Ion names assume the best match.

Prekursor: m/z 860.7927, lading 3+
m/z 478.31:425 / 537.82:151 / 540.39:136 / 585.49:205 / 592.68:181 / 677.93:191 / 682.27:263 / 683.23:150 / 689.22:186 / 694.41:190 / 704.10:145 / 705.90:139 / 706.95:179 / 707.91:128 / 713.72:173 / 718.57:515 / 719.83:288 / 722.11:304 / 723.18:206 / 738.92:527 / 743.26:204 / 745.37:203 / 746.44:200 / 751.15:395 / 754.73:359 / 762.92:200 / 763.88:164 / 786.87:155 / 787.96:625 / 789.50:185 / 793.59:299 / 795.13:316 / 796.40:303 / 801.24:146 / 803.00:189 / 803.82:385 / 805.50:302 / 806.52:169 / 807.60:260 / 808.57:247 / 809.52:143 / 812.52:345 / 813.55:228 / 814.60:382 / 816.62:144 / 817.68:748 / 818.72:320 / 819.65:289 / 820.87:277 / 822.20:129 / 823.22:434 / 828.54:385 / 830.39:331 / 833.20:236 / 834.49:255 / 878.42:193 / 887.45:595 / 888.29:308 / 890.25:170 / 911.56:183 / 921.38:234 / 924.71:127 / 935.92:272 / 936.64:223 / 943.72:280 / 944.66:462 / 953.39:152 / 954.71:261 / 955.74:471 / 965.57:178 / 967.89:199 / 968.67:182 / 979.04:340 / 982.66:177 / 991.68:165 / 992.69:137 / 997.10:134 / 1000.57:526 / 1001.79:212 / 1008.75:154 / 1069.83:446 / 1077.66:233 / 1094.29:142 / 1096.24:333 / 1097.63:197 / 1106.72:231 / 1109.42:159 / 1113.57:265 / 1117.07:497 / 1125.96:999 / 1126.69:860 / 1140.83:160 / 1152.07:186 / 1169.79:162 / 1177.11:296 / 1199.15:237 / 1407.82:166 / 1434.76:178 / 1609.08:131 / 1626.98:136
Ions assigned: none
Ranked matches: unassigned
Observed mass: 2579.356 Da

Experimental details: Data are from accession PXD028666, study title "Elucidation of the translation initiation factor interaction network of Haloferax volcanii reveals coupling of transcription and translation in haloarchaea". The specimen is from Haloferax volcanii. Experimental condition: material: cytoplasmic extract, nickel affinity eluate; extract: His6-tag co-affinity isolation, tryptic digest. Protein cleavage by trypsin. Run on LTQ Orbitrap Velos, fragmented with CID. Low-resolution MS/MS; allow 0.5 m/z on fragment masses.